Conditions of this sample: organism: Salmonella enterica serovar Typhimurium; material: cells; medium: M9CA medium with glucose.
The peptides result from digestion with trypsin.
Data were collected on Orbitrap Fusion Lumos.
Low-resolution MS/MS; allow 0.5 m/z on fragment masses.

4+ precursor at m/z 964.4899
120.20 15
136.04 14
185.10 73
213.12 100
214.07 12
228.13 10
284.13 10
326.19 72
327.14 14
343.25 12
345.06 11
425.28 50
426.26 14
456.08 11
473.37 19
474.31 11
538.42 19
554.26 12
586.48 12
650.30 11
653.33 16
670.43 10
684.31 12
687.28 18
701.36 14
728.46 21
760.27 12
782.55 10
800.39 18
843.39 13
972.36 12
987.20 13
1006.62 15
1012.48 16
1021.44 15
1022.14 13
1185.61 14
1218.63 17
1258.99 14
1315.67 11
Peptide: (carb)-AVIVLDENDNVIFSQLVDEITHEPDYDAALNVLK
How sure: outside chance, 35%
Could also be: none close
Neutral mass: 3853.930 Da
Marked peaks:
120.20 15 F immonium
136.04 14 Y immonium
185.10 73 unassigned
213.12 100 unassigned
214.07 12 unassigned
228.13 10 unassigned
284.13 10 unassigned
326.19 72 unassigned
327.14 14 unassigned
343.25 12 unassigned
345.06 11 unassigned
425.28 50 unassigned
426.26 14 unassigned
456.08 11 unassigned
473.37 19 y4
474.31 11 unassigned
538.42 19 unassigned
554.26 12 unassigned
586.48 12 y5
650.30 11 unassigned
653.33 16 unassigned
670.43 10 unassigned
684.31 12 unassigned
687.28 18 unassigned
701.36 14 unassigned
728.46 21 y7
760.27 12 unassigned
782.55 10 unassigned
800.39 18 unassigned
843.39 13 y8
972.36 12 y17++
987.20 13 y26+++
1006.62 15 y9
1012.48 16 b9
1021.44 15 y18++
1022.14 13 unassigned
1185.61 14 y21++
1218.63 17 y11
1258.99 14 y22++
1315.67 11 y23++